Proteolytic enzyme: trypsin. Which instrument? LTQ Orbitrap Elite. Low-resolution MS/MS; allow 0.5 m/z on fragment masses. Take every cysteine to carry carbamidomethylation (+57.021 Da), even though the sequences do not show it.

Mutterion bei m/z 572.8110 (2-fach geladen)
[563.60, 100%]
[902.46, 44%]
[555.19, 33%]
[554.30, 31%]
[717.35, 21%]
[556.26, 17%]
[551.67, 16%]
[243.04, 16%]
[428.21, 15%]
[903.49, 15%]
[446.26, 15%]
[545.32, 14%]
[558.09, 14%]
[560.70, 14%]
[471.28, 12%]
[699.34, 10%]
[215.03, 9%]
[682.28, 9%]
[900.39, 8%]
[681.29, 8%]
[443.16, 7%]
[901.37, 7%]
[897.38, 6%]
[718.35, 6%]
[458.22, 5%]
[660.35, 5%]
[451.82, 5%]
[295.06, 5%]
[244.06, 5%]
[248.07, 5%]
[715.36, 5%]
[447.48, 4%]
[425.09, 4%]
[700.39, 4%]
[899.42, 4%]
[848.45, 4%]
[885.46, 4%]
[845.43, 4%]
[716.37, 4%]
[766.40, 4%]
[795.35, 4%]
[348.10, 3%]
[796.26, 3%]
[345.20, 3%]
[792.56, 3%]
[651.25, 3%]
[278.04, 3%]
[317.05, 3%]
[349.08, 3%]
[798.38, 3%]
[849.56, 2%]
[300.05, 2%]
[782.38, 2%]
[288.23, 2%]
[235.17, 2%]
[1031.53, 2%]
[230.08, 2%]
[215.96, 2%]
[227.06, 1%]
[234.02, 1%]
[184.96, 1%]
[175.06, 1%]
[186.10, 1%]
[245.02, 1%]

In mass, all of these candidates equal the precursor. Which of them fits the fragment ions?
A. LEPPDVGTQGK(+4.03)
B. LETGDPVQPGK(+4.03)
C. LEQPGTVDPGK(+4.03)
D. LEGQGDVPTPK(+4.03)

Option D: LEGQGDVPTPK(+4.03).

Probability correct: 0.99
Fragment ions:
- 215.03: a2
- 243.04: b2
- 248.07: y2
- 300.05: b3
- 428.21: b4
- 446.26: y4
- 451.82: y9(2+)
- 545.32: y5
- 563.60: parent-H2O(2+)
- 660.35: y6
- 681.29: b7-H2O
- 682.28: b7-NH3
- 699.34: b7
- 717.35: y7
- 718.35: y7 13C
- 845.43: y8
- 885.46: y9-NH3
- 897.38: b9
- 902.46: y9
- 903.49: y9 13C